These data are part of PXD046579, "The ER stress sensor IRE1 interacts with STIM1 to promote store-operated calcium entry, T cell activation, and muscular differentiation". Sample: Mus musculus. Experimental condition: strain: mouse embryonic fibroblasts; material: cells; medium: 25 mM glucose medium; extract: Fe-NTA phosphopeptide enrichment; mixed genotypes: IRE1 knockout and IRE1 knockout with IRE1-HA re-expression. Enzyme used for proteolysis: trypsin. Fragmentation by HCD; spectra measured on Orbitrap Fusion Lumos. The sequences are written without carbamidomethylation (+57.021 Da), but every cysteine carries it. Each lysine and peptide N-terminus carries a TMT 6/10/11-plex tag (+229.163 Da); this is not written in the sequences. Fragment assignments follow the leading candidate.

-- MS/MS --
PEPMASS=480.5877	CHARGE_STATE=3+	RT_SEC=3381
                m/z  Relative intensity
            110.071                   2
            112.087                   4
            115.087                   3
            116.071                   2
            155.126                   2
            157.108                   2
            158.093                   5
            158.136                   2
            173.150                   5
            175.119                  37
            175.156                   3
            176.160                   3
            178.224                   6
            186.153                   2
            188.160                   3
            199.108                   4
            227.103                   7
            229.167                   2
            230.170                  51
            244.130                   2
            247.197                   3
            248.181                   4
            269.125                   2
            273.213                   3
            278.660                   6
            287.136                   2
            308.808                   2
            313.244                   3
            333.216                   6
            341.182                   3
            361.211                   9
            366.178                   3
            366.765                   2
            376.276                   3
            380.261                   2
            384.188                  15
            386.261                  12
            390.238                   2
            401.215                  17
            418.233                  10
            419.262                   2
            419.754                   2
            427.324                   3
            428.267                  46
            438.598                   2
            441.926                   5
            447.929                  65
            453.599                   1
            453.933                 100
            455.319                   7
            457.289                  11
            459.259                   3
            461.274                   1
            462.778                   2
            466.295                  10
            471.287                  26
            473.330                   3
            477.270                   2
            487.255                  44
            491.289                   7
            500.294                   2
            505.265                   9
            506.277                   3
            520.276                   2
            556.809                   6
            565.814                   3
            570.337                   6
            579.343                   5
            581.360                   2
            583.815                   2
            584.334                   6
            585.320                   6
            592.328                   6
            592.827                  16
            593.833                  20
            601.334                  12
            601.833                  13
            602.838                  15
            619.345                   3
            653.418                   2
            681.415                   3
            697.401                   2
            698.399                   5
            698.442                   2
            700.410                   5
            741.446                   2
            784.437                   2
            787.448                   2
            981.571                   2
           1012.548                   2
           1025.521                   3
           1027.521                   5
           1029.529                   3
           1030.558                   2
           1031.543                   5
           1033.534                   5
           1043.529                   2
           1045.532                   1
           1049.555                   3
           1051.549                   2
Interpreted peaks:
imm(R-NH3)	112.087
y1-H2O	157.108
y1-NH3	158.093
y1	175.119
tag ion	230.170
y2-NH3	287.136
a1	333.216
b1	361.211
y3-NH3	384.188
a2	390.238
y3	401.215
b2	418.233
y5-H2O²⁺	419.262
y5-NH3²⁺	419.754
y5²⁺	428.267
parent-H3PO4³⁺	447.929
y6-H3PO4²⁺	462.778
b5-H3PO4²⁺	471.287
b3-H3PO4	487.255
y7-H3PO4²⁺	491.289
b5²⁺	520.276
b7-H3PO4²⁺	584.334
int(PKPE)	681.415
y4-NH3	741.446
y7-H3PO4	981.571
Peptide: MGS[Phospho]PKPER (0.99)
Mods: phosphorylation on S3
Monoisotopic mass: 1438.7409 Da
Mass error: +0.2 ppm
Share of listed intensity explained: 46%
Taxon: Mus musculus